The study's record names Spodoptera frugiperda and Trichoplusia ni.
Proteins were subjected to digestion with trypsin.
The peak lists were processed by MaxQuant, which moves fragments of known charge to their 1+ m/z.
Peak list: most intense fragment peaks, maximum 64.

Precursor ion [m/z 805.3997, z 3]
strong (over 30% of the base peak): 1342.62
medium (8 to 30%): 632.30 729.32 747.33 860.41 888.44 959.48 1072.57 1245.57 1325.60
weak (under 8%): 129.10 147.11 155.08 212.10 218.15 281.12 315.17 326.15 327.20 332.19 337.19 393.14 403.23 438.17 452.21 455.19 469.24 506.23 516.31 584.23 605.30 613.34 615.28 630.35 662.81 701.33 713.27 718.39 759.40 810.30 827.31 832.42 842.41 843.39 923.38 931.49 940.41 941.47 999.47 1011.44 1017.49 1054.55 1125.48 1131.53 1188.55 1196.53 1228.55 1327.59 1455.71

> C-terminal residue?
The residue is lysine (K).

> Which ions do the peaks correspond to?
- 147.11: y1 +K
- 218.15: y2 +A
- 332.19: y3 +N
- 403.23: y4 +A
- 516.31: y5 +L
- 630.35: y6 +N
- 759.40: y7 +E
- 888.44: y8 +E
- 1017.49: y9 +E
- 1131.53: y10 +N
- 1188.55: y11 +G
- 1245.57: y12 +G
- 1342.62: y13 +P
- 1455.71: y14 +L
- 155.08: b2 +PG
- 469.24: b5 +SIN
- 632.30: b6 +Y
- 747.33: b7 +D
- 860.41: b8 +L
- 959.48: b9 +V
- 1072.57: b10 +L
- 129.10: y1-H2O
- 315.17: y3-NH3
- 999.47: y9-H2O
- 1228.55: y12-NH3
- 1325.60: y13-NH3
- 662.81: y13-H2O 2+
- 337.19: b4-H2O
- 452.21: b5-NH3
- 615.28: b6-NH3
- 729.32: b7-H2O
- 842.41: b8-H2O
- 843.39: b8-NH3
- 941.47: b9-H2O
- 1054.55: b10-H2O
- 832.42: a8
- 931.49: a9
- 212.10: internal-PGG
- 326.15: internal-PGGN
- 393.14: internal-NYD
- 455.19: internal-PGGNE
- 506.23: internal-INYD
- 584.23: internal-PGGNEE

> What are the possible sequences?
PGSINYDLVLPGGNEEENLANAK, firm

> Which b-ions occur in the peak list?
b2, b5, b6, b7, b8, b9 and b10.